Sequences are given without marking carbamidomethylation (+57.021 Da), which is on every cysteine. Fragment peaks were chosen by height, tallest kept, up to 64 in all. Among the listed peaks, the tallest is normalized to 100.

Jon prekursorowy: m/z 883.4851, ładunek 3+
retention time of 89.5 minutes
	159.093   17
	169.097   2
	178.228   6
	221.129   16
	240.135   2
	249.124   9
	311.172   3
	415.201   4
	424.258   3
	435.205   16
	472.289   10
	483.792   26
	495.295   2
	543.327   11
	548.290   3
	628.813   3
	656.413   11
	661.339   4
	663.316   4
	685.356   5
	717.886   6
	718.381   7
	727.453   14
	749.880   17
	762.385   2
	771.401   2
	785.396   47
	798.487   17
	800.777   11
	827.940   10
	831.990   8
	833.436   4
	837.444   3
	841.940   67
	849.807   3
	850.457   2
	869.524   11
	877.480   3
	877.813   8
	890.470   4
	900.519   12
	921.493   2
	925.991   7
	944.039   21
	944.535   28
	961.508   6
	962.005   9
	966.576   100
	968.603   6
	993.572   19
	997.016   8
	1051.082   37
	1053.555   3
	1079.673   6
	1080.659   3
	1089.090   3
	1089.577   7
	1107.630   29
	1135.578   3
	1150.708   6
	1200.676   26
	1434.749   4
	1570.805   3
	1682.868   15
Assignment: TFWLDVSHNRLEALPAAALAPLSR
ID confidence: 99%
Monoisotopic mass: 2647.4235 Da
Precursor error: +3.8 ppm
Backbone bonds with an ion: 19 of 23
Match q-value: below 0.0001
Residues the ladder does not order: N9-R10, P21-R24
Marked peaks: 472.289 [y(4)], 543.327 [y(5)], 656.413 [y(6)], 727.453 [y(7)], 798.487 [y(8)], 869.524 [y(9)], 966.576 [y(10)], 483.792 [y(10)++], 1079.673 [y(11)], 1150.708 [y(12)], 831.990 [y(16)++], 900.519 [y(17)++], 944.039 [y(18)++], 993.572 [y(19)++], 1051.082 [y(20)++], 1107.630 [y(21)++], 1200.676 [y(22)++], 800.777 [y(22)+++], 849.807 [y(23)+++], 249.124 [b(2)], 435.205 [b(3)], 548.290 [b(4)], 663.316 [b(5)], 762.385 [b(6)], 628.813 [b(10)++], 685.356 [b(11)++], 749.880 [b(12)++], 785.396 [b(13)++], 1682.868 [b(14)], 841.940 [b(14)++], 890.470 [b(15)++], 925.991 [b(16)++], 961.508 [b(17)++], 997.016 [b(18)++], 1053.555 [b(19)++], 1089.090 [b(20)++], 833.436 [b(14)-NH3++], 221.129 [a(2)], 877.480 [precursor-H2O+++], 877.813 [precursor-NH3+++], 169.097 [internal PA], 240.135 [internal PAA], 311.172 [internal PAAA], 415.201 [internal WLD], 424.258 [internal PAAAL], 495.295 [internal PAAALA], 159.093 [immonium W], 944.535 [y(18)++ iso1], 962.005 [b(17)++ iso1]

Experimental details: The proteins had been digested by trypsin. MS2 spectra: HCD, acquired on Orbitrap Fusion Lumos.